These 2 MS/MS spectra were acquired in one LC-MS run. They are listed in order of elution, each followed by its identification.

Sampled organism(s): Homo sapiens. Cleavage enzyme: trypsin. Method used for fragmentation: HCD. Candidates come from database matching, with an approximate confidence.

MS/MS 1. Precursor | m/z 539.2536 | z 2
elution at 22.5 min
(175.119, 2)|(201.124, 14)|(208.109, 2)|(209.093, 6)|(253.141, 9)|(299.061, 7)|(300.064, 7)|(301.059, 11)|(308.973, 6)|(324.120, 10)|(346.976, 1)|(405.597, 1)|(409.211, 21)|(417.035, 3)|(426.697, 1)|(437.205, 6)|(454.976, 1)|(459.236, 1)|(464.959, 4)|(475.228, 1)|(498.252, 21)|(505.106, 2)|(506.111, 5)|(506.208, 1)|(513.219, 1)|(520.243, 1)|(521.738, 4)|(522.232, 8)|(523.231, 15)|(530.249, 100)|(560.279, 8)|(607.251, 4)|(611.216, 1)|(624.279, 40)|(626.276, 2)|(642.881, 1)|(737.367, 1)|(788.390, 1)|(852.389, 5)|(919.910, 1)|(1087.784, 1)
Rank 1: QPDITNSM(+15.99)R, high
Theoretical neutral mass: 1076.4921 Da; Error: +0.5 ppm; Precursor neutral mass: 1076.493 Da; Order not shown by the fragments: N6-M8
Fragment ions:
m/z 530.249: p-H2O++
m/z 624.279: y5+
m/z 523.231: y4+
m/z 324.120: b3-NH3+
m/z 560.279: y5-CH4SO+
m/z 437.205: b4-NH3+
m/z 209.093: b2-NH3+
m/z 852.389: y7+
m/z 607.251: y5-NH3+
m/z 208.109: b2-H2O+
m/z 175.119: y1+
m/z 788.390: y7-CH4SO+
m/z 475.228: y8++
m/z 426.697: y7++
m/z 506.208: y4-NH3+
m/z 737.367: y6+
m/z 459.236: y4-CH4SO+

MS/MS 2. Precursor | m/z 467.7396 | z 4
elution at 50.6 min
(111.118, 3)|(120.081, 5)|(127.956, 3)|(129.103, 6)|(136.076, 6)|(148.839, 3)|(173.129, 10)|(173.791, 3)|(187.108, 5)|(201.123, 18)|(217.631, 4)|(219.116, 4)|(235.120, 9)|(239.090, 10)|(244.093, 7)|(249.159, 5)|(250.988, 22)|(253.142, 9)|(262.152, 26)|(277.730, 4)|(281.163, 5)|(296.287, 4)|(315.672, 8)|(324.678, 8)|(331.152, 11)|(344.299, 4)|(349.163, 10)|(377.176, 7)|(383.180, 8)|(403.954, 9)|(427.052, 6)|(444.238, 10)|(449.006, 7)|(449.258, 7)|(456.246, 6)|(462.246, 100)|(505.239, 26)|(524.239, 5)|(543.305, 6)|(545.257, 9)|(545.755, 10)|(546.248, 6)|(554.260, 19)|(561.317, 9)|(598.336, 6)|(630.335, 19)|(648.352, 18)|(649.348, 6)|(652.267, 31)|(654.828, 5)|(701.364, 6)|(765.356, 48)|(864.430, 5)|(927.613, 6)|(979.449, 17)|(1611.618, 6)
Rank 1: HPNIVSLQDVLM(+15.99)QDSR, high
Theoretical neutral mass: 1866.9258 Da; Error: +1.9 ppm; Precursor neutral mass: 1866.929 Da; Order not shown by the fragments: H1-P2, S15-R16
Fragment ions:
m/z 462.246: b4+
m/z 765.356: y6+
m/z 652.267: y5+
m/z 505.239: y4+
m/z 262.152: y2+
m/z 630.335: b6-H2O+
m/z 554.260: y9++
m/z 648.352: b6+
m/z 201.123: internal-SL
m/z 979.449: y8+
m/z 331.152: b3-H2O+
m/z 444.238: b4-H2O+
m/z 349.163: b3+
m/z 173.129: internal-SL-CO
m/z 545.755: y9-NH3++
m/z 545.257: y9-H2O++
m/z 561.317: b5+
m/z 235.120: b2+
m/z 315.672: b6-H2O++
m/z 324.678: b6++
m/z 383.180: y6++
m/z 377.176: y3+
m/z 244.093: internal-QD
m/z 456.246: internal-LQDV
m/z 543.305: b5-H2O+
m/z 701.364: y6-CH4SO+
m/z 864.430: y7+
m/z 281.163: b5++
m/z 187.108: internal-VS